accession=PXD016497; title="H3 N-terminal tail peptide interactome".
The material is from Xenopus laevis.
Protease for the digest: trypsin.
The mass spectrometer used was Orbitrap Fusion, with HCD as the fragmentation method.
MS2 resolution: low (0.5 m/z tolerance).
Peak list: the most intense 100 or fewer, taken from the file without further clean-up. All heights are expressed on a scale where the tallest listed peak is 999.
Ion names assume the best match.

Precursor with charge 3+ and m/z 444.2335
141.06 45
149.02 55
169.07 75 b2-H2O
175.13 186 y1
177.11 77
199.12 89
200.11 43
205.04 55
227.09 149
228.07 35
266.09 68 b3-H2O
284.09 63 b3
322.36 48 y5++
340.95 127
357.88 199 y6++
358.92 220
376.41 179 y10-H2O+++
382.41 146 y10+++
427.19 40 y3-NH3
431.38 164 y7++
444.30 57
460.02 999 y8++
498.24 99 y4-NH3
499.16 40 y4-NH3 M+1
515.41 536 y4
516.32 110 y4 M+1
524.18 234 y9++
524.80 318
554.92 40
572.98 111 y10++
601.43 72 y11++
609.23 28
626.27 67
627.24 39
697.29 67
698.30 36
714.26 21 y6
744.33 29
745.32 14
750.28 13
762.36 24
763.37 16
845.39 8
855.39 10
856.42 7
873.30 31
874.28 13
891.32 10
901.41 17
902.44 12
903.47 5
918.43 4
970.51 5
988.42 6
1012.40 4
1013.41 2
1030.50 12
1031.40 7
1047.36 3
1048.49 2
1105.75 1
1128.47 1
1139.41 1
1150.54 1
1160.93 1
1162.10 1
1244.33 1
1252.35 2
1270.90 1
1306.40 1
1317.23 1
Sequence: EGPEGFAQAIRR (high)
Cleavages seen: 9 of 11